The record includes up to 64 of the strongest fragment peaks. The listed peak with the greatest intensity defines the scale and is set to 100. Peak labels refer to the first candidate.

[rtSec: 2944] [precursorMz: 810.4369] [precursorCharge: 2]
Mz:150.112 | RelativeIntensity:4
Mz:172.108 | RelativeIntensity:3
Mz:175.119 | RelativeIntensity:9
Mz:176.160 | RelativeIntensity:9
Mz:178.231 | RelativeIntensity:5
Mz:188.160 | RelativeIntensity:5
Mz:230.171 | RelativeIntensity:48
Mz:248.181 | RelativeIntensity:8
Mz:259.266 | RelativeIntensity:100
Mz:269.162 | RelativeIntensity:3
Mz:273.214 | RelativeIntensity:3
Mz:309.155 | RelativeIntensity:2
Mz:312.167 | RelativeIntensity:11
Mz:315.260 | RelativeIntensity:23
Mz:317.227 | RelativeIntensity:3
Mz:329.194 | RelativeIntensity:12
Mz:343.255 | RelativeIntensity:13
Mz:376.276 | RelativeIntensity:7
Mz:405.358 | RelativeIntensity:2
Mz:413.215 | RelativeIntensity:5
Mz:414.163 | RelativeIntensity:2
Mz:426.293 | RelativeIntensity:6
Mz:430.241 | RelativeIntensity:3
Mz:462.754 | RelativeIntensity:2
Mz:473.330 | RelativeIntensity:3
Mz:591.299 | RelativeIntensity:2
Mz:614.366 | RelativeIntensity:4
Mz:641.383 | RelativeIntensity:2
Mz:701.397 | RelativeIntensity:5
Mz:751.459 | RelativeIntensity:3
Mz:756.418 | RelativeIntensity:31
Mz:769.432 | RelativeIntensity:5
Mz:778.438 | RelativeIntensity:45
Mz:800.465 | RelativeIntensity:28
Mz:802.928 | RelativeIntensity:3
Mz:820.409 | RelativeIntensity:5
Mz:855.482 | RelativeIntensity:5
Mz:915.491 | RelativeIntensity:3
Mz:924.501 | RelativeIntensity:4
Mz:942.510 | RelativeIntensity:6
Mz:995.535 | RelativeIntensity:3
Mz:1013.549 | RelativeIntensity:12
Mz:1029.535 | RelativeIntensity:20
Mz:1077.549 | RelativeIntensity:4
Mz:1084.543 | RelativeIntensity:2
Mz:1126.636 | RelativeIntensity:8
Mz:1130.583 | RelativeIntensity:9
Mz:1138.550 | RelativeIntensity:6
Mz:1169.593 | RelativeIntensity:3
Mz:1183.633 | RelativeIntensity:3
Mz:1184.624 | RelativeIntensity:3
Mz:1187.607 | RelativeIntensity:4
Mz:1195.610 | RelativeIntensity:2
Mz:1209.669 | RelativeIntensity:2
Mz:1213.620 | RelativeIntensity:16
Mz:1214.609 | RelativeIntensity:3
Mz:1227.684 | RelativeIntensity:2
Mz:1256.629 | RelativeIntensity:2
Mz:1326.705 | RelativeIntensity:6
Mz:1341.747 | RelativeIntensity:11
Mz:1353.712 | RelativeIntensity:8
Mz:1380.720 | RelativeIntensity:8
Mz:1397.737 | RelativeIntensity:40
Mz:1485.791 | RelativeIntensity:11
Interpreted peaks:
175.12 → y1 +R
329.19 → y3 +PG
430.24 → y4 +T
614.37 → y6 +AL
701.40 → y7 +S
800.47 → y8 +V
915.49 → y9 +D
1029.54 → y10 +N
1130.58 → y11 +T
343.26 → b1 +(+229.16)-L
820.41 → b5
1077.55 → b8 +VSA
312.17 → y3-NH3
413.22 → y4-NH3
1213.62 → y12-CH4SO
426.29 → b2-CH4SO
641.38 → b4-CH4SO
855.48 → b6-CH4SO
942.51 → b7-CH4SO
1013.55 → b8-CH4SO
1126.64 → b9-CH4SO
1227.68 → b10-CH4SO
315.26 → a1
778.44 → prec-CH4SO++
230.17 → cleaved tag
Rank 1: (+229.16)-LM(+15.99)TNDVSALTPGR
Chance of being right: 99%
Formula: C65[13C]4H119N18[15N]O23S | Precursor mass error: +2.5 ppm | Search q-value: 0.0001 | From protein: Aminomethyltransferase (gcvT, P54378) | Protein's organism: Bacillus subtilis | Precursor neutral mass: 1618.859 Da | Order not fixed by the main ion series: P11-G12

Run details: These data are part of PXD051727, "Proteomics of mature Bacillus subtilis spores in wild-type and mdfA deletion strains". The material is from Bacillus subtilis PY79. Sample conditions: strain: PY79; material: mature spores; extract: high pH reversed-phase peptide fraction; fraction: 4. Proteins were proteolysed with trypsin. Source instrument: Orbitrap Fusion.